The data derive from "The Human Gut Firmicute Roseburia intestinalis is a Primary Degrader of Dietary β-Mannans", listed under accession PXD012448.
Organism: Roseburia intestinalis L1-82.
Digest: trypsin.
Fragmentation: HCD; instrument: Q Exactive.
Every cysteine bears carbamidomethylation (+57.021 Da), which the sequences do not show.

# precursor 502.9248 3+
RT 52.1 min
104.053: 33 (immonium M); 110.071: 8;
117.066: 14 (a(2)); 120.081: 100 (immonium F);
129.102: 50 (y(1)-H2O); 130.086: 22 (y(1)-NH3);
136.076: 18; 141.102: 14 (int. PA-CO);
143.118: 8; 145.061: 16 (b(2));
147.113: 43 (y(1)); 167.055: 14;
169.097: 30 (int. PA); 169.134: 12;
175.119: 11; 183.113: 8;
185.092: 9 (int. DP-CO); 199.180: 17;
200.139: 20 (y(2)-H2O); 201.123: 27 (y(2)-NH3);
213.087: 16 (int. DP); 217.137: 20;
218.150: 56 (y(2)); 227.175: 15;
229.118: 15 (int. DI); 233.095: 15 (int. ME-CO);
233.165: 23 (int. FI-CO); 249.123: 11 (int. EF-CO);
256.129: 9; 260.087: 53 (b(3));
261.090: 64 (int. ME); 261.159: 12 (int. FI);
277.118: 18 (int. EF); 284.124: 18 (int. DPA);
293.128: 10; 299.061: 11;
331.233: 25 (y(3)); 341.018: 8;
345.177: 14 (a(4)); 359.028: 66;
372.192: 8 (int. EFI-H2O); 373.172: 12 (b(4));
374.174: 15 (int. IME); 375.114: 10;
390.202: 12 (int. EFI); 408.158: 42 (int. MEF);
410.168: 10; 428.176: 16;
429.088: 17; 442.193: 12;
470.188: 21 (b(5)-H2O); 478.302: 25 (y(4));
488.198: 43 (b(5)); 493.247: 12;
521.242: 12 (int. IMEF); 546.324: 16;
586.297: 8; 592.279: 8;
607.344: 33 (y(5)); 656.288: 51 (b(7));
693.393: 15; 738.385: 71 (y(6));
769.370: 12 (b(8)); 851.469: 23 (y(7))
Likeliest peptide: SGDIDPAIMEFIAK
Est. probability: 99%
Mass error: +6.0 ppm
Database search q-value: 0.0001
Taxon: Roseburia intestinalis
Order taken from the database: S1-G2, P6-A7